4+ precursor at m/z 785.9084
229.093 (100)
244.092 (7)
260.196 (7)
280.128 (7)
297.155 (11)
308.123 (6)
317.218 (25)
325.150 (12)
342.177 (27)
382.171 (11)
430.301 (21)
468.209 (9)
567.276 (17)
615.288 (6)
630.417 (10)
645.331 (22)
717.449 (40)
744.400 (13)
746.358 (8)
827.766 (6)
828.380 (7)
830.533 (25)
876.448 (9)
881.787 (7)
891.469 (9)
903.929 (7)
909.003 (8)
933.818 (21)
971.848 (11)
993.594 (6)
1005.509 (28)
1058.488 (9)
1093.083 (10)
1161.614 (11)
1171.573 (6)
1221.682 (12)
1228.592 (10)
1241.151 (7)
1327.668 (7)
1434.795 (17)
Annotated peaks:
ion	m/z
y2 +LK	260.20
y3 +G	317.22
y4 +L	430.30
y6 +SI	630.42
y7 +S	717.45
y8 +L	830.53
y9 +Y	993.59
y11 +NN	1221.68
y14 +GGV	1434.80
y21++	1093.08
y22++ +H	1161.61
y25+++ +YSA	881.79
y27+++ +GV	933.82
b2 +NN	229.09
b3 +I	342.18
b3-NH3	325.15
b4-NH3	382.17
Best candidate: NNIGVYSAHTNLDVAHGGVNNYLSSILGLK [good]
Modifications: none
Molecular formula: C138H218N40O44
Calculated mass: 3139.6051 Da
Precursor mass error: -0.2 ppm
Intensity explained: 61%
Bonds covered: 14 of 29
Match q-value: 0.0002
From protein: GTP cyclohydrolase 1 type 2 homolog (Cthe_0892, A3DDU7)
Position in protein: 93-122
Organism: Acetivibrio thermocellus
Neutral mass: 3139.604 Da
Residues whose order the peaks leave open: G4-V5, Y6-A8, T10-H16, G17-V19, S25-I26, L29-K30

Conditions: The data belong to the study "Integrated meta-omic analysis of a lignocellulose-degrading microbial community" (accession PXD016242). Recorded for this sample: organism: SEM1b microbial consortium (Ruminiclostridium thermocellum, Coprothermobacter proteolyticus, Methanothermobacter thermautotrophicus and others); material: cells from culture; medium: spruce cellulose medium; time: 18 h. Proteins were proteolysed with trypsin. The mass spectrometer used was Q Exactive, with HCD as the fragmentation method.